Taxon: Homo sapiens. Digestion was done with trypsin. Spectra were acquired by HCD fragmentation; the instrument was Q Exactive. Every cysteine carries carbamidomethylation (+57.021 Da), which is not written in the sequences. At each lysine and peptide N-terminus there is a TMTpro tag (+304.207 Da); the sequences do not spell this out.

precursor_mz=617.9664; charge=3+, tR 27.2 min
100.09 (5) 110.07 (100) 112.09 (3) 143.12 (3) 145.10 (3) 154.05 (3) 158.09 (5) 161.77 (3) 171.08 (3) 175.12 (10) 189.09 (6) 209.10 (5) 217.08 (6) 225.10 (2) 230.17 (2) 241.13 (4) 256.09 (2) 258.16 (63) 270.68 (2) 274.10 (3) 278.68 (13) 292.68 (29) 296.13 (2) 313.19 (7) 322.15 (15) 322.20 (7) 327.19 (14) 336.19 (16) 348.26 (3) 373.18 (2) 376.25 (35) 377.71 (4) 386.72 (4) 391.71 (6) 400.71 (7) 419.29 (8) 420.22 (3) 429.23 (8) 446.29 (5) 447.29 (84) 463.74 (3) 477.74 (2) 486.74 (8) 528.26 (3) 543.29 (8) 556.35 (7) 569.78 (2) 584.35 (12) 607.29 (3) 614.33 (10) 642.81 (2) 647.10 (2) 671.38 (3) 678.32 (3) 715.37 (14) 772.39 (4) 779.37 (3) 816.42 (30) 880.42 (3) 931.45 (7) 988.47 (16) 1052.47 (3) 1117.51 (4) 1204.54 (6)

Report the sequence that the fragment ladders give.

Precursor neutral mass is 1850.877 Da (m/z 617.9664, charge state 3+).

y ladder, starting at 19.018 for water plus a proton, read from the C-terminus:
y1 175.12: +156.10 = R
y2 322.15: +147.03 = M(+15.99)
y 607.29: +285.14 = a gap, perhaps E + R, or V + W
y 678.32: +71.03 = A
y 779.37: +101.05 = T
y 880.42: +101.05 = T
y 1052.47: +172.05 = a gap, perhaps D + G
From the final y ion to the whole peptide (MH+): 799.41 = an unassigned stretch

b ladder as read from the N-terminus, with a proton (1.007) as the base:
b1 376.25: +375.24 = A with the terminal +304.21
b2 447.29: +71.04 = A
b3 584.35: +137.06 = H
b4 671.38: +87.03 = S

b 671.38 plus y 1052.47 differs from the neutral mass plus two protons by 129.04 = E

That gives AAHSE[172.05]TTA[285.14]M(ox)R; these steps do not settle the rest.

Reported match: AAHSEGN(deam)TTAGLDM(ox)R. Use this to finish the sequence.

172.05 = GN(deam) (calculated 172.048)
285.14 = GLD (calculated 285.132)
Its calculated mass is 1850.875 Da, and the precursor gives 1850.877.

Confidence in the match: 99%
Fragment matches:
| m/z | ion |
|---|---|
| 110.07 | immonium H |
| 112.09 | immonium R-NH3 |
| 158.09 | y1-NH3 |
| 175.12 | y1 |
| 189.09 | int(SE-CO) |
| 209.10 | int(AH) |
| 217.08 | int(SE) |
| 225.10 | int(HS) |
| 256.09 | int(SEG-H2O) |
| 258.16 | y2-CH4SO |
| 274.10 | int(SEG) |
| 292.68 | b3(2+) |
| 296.13 | int(AHS) |
| 322.15 | y2 |
| 327.19 | b4-H2O(2+) |
| 336.19 | b4(2+) |
| 348.26 | a1 |
| 373.18 | y3-CH4SO |
| 376.25 | b1 |
| 391.71 | b5-H2O(2+) |
| 400.71 | b5(2+) |
| 419.29 | a2 |
| 420.22 | b6-H2O(2+) |
| 429.23 | b6(2+) |
| 447.29 | b2 |
| 477.74 | b7-H2O(2+) |
| 486.74 | b7(2+) |
| 528.26 | b8-H2O(2+) |
| 543.29 | y5-CH4SO |
| 556.35 | a3 |
| 584.35 | b3 |
| 607.29 | y5 |
| 614.33 | y6-CH4SO |
| 642.81 | b11-H2O(2+) |
| 671.38 | b4 |
| 678.32 | y6 |
| 715.37 | y7-CH4SO |
| 779.37 | y7 |
| 816.42 | y8-CH4SO |
| 880.42 | y8 |
| 931.45 | y9-CH4SO |
| 988.47 | y10-CH4SO |
| 1052.47 | y10 |
| 1117.51 | y11-CH4SO |
| 1204.54 | y12-CH4SO |